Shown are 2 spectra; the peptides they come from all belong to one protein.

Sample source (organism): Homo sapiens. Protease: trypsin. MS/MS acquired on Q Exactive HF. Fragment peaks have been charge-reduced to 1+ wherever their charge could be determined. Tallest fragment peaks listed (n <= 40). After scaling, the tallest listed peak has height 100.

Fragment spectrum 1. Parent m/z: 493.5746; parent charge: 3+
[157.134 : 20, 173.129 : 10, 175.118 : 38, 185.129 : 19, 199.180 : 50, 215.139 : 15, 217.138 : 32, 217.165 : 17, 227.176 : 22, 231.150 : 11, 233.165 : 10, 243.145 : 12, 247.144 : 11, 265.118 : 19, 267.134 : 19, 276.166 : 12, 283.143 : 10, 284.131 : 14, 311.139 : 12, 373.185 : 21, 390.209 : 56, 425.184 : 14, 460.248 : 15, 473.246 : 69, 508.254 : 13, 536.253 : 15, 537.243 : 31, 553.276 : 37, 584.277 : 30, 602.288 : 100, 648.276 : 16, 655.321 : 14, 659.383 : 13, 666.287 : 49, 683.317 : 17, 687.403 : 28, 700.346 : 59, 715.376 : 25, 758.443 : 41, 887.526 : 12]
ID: KNFYFLEM(ox)NTR (prob. 99%)
Interpreted peaks: 602.288 (y5-CH4SO); 473.246 (y4-CH4SO); 700.346 (b5); 390.209 (b3); 666.287 (y5); 175.118 (y1); 553.276 (b4); 537.243 (y4); 715.376 (y6-CH4SO); 373.185 (b3-NH3); 683.317 (b5-NH3); 648.276 (y5-H2O); 536.253 (b4-NH3); 425.184 (internal-NFY); 243.145 (b2); 276.166 (y2); 311.139 (internal-FY); 283.143 (internal-FY-CO)

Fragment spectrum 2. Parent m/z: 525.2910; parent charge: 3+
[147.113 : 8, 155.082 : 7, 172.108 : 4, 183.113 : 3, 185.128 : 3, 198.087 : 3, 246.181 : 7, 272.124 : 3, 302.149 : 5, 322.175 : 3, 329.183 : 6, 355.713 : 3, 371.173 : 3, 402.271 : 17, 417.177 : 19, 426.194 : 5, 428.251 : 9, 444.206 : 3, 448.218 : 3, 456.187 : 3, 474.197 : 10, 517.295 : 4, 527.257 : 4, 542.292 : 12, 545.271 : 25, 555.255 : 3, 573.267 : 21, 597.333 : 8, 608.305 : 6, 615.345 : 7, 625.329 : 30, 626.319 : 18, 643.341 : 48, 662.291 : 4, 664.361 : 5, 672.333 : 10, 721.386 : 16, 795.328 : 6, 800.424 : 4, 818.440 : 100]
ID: KAEVNTIPGFDGVVK (prob. 99%)
Interpreted peaks: 818.440 (y8); 643.341 (b6); 625.329 (b6-H2O); 573.267 (internal-PGFDGV); 417.177 (internal-PGFD); 626.319 (b6-NH3); 402.271 (y4); 721.386 (y7); 542.292 (b5); 474.197 (internal-PGFDG); 428.251 (b4); 147.113 (y1); 155.082 (internal-PG); 246.181 (y2); 615.345 (a6); 329.183 (b3); 664.361 (y6); 302.149 (internal-PGF); 800.424 (y8-H2O); 517.295 (y5); 444.206 (internal-EVNT); 272.124 (internal-DGV); 322.175 (b6^2+); 183.113 (b2-NH3)

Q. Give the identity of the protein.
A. Propionyl-CoA carboxylase alpha chain, mitochondrial (PCCA, P05165).

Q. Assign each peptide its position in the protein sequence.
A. KAEVNTIPGFDGVVK (186-200), KNFYFLEMNTR (343-353).

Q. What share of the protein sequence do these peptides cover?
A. 4%, that is 26 of 728 residues.